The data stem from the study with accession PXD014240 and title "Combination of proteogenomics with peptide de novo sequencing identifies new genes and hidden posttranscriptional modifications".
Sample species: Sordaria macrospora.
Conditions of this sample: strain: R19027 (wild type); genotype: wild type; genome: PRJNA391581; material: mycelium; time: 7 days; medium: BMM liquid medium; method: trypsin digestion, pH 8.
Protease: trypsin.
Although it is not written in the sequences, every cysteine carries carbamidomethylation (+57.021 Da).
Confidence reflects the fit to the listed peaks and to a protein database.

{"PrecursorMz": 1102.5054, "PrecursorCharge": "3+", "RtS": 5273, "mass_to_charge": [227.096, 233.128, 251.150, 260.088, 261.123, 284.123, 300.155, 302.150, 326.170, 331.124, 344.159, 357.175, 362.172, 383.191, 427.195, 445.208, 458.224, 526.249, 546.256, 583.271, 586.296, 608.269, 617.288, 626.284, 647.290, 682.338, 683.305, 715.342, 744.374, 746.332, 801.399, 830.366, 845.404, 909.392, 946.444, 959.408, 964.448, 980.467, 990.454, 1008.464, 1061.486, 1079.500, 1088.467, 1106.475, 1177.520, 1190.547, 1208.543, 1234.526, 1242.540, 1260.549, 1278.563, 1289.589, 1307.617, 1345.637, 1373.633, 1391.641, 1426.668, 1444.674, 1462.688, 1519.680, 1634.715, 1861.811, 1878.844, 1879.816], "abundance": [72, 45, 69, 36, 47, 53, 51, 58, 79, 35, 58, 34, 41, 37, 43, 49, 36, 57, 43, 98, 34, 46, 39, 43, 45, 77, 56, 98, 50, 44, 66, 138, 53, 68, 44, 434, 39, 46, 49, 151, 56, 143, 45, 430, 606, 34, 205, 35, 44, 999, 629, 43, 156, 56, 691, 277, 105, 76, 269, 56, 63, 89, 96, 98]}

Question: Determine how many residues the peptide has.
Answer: A total of 31 residues.

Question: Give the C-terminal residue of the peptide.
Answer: T, threonine.

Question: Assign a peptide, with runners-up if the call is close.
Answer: HIATYEDEFATLAGDSSAPYTTYGPEVAEVT
Probability correct: 0.99

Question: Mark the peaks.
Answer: y7 744.374, y8 801.399, y9 964.448, y13 1426.668, b2 251.150, b5 586.296, b6 715.342, b7 830.366, b8 959.408, b9 1106.475, b10 1177.520, b11 1278.563, b12 1391.641, b13 1462.688, b14 1519.680, b15 1634.715, b18 1879.816, y9-H2O 946.444, b9-H2O 1088.467, b11-H2O 1260.549, b12-H2O 1373.633, b13-H2O 1444.674, b18-H2O 1861.811, b20-H2O++ 1061.486, internal PY-CO 233.128, internal GDS 260.088, internal PY 261.123, internal GPE 284.123, internal EVA 300.155, internal PEV 326.170, internal AGDS 331.124, internal PYT-H2O 344.159, internal LAGD 357.175, internal PYT 362.172, internal GPEV 383.191, internal PEVAE 526.249, internal PYTTY 626.284, internal PYTTYG 683.305

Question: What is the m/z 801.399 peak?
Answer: The signal at m/z 801.399 corresponds to y8, namely the last 8 residues (GPEVAEVT), charge 1+.

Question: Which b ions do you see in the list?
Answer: b2, b5, b6, b7, b8, b9, b10, b11, b12, b13, b14, b15 and b18.